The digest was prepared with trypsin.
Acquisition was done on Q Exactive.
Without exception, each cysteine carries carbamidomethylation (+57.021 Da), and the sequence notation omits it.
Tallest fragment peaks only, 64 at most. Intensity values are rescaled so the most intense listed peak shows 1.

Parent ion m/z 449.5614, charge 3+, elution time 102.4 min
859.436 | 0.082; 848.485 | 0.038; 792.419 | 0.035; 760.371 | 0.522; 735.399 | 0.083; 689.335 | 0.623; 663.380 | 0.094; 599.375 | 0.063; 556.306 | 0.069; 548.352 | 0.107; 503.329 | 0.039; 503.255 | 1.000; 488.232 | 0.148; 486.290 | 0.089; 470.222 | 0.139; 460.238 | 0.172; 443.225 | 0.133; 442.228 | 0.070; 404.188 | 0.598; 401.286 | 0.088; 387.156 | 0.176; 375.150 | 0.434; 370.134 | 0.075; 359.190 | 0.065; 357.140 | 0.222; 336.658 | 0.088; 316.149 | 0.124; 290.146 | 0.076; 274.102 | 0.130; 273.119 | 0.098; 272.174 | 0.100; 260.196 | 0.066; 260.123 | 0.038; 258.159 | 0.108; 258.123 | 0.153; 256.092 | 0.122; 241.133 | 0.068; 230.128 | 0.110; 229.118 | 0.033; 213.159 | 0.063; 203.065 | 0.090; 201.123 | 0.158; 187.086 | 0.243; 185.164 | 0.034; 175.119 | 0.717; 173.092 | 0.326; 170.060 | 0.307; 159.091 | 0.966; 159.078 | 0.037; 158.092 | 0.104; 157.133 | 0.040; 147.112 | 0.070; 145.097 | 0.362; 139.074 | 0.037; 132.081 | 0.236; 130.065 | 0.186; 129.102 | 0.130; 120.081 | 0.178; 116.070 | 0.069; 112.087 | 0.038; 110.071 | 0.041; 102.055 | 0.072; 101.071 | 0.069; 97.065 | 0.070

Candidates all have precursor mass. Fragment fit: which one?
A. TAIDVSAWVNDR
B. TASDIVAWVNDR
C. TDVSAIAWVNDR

Option B: TASDIVAWVNDR. Matched ions (b and y): 7 for A, 11 for B and 7 for C.

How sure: 0.99
Peak labels:
m/z 112.087: imm(R-NH3)
m/z 145.097: a2
m/z 158.092: y1-NH3
m/z 159.078: internal-AS
m/z 159.091: imm(W)
m/z 173.092: b2
m/z 175.119: y1
m/z 185.164: internal-IV-CO
m/z 201.123: internal-DI-CO
m/z 203.065: internal-SD
m/z 213.159: internal-IV
m/z 229.118: internal-DI
m/z 230.128: internal-AW-CO
m/z 256.092: internal-ASD-H2O
m/z 258.123: internal-AW
m/z 260.123: b3
m/z 273.119: y2-NH3
m/z 274.102: internal-ASD
m/z 290.146: y2
m/z 316.149: internal-SDI
m/z 336.658: y5-NH3++
m/z 357.140: b4-H2O
m/z 375.150: b4
m/z 404.188: y3
m/z 460.238: a5
m/z 470.222: b5-H2O
m/z 488.232: b5
m/z 503.255: y4
m/z 689.335: y5
m/z 760.371: y6
m/z 859.436: y7